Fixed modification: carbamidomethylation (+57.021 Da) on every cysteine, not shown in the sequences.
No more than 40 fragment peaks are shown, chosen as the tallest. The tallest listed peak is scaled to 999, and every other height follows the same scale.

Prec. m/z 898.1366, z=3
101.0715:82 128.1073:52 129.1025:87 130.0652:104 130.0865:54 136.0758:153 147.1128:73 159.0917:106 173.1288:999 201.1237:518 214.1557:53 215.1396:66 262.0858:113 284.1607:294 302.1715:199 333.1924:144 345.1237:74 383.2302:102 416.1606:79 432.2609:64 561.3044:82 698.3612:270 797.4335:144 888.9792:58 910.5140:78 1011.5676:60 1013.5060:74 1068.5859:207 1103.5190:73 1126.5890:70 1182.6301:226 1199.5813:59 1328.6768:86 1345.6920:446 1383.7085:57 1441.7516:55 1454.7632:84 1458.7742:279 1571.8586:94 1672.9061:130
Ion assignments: y1 +K (147.1128), y2 +W (333.1924), y3 +V (432.2609), y4 +E (561.3044), y5 +H (698.3612), y6 +V (797.4335), y7 +L (910.5140), y8 +T (1011.5676), y9 +G (1068.5859), y10 +N (1182.6301), y11 +Y (1345.6920), y12 +I (1458.7742), y13 +I (1571.8586), y14 +T (1672.9061), b2 +TV (201.1237), b3 +T (302.1715), y1-H2O (129.1025), y1-NH3 (130.0865), y11-NH3 (1328.6768), y12-NH3 (1441.7516), b3-H2O (284.1607), b4-H2O (383.2302), b10-H2O (1103.5190), a2 (173.1288), int TI (215.1396), int NM(+15.99) (262.0858), imm. Y (136.0758), imm. W (159.0917)
Peptide matches:
* TVTVNM(+15.99)TAWTIIYNGTLVHEVWK	secure, 99%
Modifications: oxidation on M6
Chemical formula: C124H190N30O35S
Theoretical neutral mass: 2691.3731 Da
Error: +5.5 ppm
Intensity explained: 86%
Bond coverage: 16 of 22
Species: Homo sapiens
Neutral mass: 2691.388 Da
Residues whose order the peaks leave open: T1-V2, V4-W9

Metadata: This one is from Homo sapiens. Sample conditions: material: stimulated saliva; extract: LysC and trypsin digest; method: nano-LC C18 reversed phase, Q Exactive HF, top12 DDA HCD. The digest was prepared with trypsin. Ions fragmented via HCD.